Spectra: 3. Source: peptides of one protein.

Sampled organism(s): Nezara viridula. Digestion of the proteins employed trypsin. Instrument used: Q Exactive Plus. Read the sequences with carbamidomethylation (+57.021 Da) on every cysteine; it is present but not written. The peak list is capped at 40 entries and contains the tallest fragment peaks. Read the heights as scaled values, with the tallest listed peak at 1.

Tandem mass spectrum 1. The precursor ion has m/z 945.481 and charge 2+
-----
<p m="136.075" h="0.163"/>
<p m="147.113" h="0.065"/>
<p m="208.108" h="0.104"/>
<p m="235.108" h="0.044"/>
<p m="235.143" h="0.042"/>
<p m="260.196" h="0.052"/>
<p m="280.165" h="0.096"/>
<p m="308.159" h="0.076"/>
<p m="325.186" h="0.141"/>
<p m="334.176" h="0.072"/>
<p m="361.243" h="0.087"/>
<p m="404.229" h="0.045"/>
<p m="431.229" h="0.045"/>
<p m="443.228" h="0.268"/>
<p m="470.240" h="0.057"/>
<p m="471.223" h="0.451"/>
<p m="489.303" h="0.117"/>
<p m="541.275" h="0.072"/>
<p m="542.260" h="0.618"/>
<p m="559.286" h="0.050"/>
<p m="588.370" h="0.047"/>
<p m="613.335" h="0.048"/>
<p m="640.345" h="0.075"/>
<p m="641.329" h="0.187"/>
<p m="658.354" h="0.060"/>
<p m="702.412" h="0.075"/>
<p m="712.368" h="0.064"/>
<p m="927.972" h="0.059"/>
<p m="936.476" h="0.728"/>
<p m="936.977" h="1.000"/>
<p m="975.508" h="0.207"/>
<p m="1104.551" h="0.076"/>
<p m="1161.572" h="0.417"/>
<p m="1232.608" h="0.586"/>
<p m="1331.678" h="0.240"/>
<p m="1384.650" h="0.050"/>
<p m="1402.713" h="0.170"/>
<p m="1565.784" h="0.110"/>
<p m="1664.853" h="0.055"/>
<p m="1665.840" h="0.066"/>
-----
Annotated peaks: 136.075 Imm-Y, 147.113 y1, 208.108 b2-H2O, 235.108 int YA, 260.196 y2, 308.159 b3-NH3, 325.186 b3, 334.176 int VYA, 361.243 y3, 431.229 int PVYA, 470.240 b4-H2O, 471.223 b4-NH3, 489.303 y4, 541.275 b5-H2O, 542.260 b5-NH3, 559.286 b5, 588.370 y5, 640.345 b6-H2O, 641.329 b6-NH3, 658.354 b6, 702.412 y6, 712.368 b7-NH3, 936.476 precursor-H2O++, 936.977 precursor-H2O++ 13C, 975.508 y9, 1104.551 y10, 1161.572 y11, 1232.608 y12, 1331.678 y13, 1402.713 y14, 1565.784 y15, 1664.853 y16
Candidate: QPVYAVAGEGSENVQTLK
Assignment confidence: 99%
Alternative assignments: none found

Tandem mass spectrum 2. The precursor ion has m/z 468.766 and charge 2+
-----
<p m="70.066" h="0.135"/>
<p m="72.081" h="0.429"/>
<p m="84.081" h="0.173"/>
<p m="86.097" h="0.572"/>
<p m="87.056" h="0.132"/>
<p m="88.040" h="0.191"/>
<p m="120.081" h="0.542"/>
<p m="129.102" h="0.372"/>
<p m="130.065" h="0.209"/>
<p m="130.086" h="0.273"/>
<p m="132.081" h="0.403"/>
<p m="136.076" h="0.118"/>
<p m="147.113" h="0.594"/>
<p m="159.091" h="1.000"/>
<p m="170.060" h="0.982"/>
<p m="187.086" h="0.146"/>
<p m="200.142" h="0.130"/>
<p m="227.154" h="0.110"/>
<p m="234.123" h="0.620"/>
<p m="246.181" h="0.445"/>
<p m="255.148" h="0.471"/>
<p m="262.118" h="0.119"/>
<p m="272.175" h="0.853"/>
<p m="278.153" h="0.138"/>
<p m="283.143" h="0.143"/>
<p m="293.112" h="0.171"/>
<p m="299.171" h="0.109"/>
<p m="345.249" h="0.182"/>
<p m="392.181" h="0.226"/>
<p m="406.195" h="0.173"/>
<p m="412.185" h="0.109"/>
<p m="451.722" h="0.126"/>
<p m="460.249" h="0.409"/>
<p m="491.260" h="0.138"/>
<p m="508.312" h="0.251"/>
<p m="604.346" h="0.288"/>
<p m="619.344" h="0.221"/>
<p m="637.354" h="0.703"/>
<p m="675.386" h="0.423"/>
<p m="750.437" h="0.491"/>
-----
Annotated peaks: 72.081 Imm-V, 84.081 Imm-K-NH3, 86.097 Imm-L/I, 129.102 y1-H2O, 130.086 y1-NH3, 136.076 Imm-Y, 147.113 y1, 159.091 Imm-W, 246.181 y2, 272.175 a2, 293.112 int EY, 345.249 y3, 392.181 int EYV, 406.195 int IEY, 460.249 precursor-NH3++, 508.312 y4, 619.344 y5-H2O, 637.354 y5, 750.437 y6
Candidate: WIEYVVK
Assignment confidence: 90%
Alternative assignments: none found

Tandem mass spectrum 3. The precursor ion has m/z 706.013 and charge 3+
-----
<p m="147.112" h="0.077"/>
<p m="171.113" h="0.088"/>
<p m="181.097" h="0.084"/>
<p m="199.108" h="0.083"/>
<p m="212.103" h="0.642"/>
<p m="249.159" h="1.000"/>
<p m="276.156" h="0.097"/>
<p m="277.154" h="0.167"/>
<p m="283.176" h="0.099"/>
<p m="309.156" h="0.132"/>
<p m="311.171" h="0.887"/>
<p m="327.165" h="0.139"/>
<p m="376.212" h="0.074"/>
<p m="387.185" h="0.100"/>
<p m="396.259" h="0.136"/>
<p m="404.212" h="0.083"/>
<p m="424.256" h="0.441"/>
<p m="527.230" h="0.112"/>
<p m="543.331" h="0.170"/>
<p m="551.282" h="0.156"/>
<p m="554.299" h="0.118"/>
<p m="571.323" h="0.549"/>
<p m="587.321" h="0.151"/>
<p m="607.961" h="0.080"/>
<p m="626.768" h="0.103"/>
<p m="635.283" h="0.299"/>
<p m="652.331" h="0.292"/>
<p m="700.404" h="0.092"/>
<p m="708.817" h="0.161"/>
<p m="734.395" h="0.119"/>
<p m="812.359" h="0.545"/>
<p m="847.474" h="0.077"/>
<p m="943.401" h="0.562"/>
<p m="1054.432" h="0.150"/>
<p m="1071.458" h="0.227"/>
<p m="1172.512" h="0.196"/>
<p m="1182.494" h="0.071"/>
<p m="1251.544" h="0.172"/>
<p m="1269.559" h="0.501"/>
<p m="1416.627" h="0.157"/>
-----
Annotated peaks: 147.112 y1, 171.113 int PT-CO, 181.097 int PT-H2O, 199.108 int PT, 212.103 int PN, 249.159 a2, 276.156 y2, 277.154 b2, 309.156 int PTQ-H2O, 311.171 int PNV, 327.165 int PTQ, 387.185 y3-NH3, 404.212 y3, 424.256 int IPNV, 527.230 y8-H2O++, 551.282 y4, 571.323 int PNVLF, 587.321 b5, 626.768 y10-NH3++, 635.283 y10++, 652.331 y5, 700.404 b6, 708.817 y11++, 812.359 y6, 847.474 b7, 943.401 y7, 1054.432 y8-NH3, 1071.458 y8, 1172.512 y9, 1251.544 y10-H2O, 1269.559 y10, 1416.627 y11
Candidate: YIPNVLFPTQMCTFQEK
Assignment confidence: 99%
Alternative assignments: none found

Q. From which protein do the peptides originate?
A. Peptidase S1 domain-containing protein (NEZAVI_LOCUS9479, A0A9P0HD76).

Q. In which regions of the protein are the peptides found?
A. QPVYAVAGEGSENVQTLK (86-103), YIPNVLFPTQMCTFQEK (192-208), WIEYVVK (259-265).

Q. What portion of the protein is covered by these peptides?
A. 42 of 272 residues, which is 15%.